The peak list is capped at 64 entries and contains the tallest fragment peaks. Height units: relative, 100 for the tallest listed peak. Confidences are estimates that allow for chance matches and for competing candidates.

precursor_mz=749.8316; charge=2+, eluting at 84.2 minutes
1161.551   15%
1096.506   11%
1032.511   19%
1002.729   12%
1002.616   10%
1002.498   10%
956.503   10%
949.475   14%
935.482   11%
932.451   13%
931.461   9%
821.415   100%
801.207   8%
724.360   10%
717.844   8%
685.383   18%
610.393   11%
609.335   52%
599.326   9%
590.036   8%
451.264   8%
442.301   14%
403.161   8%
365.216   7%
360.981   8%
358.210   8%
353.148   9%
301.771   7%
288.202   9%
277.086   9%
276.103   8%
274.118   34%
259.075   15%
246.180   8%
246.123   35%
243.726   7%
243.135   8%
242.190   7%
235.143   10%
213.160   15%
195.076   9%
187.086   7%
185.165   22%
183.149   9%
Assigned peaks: [(288.20, "y(2)"), (451.26, "y(3)"), (609.34, "y(5)"), (724.36, "y(6)"), (821.42, "y(7)"), (949.48, "y(8)"), (1096.51, "y(9)"), (274.12, "b(2)"), (403.16, "b(3)"), (931.46, "y(8)-H2O"), (932.45, "y(8)-NH3"), (1032.51, "y(9)-CH4SO"), (1161.55, "y(10)-CH4SO"), (246.12, "a(2)"), (259.08, "internal EM(ox)-H2O"), (276.10, "internal M(ox)Q"), (277.09, "internal EM(ox)")]
Best match: SWEM(ox)QPDGTYIR
Probability: 99%
Intensity explained: 58% | Bonds covered: 8 of 11 | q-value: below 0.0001 | From protein: Polyphosphate kinase 2 (ppk2, O68984) | Protein's organism: Chlorobaculum tepidum | Neutral mass: 1497.649 Da | Order not fixed by the main ion series: S1-W2, G8-T9, I11-R12

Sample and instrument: This one is from Chlorobaculum tepidum TLS. Recorded for this sample: material: whole cell lysate; time: 40 hours post incubation. The protease here was trypsin. How were the ions fragmented? By HCD.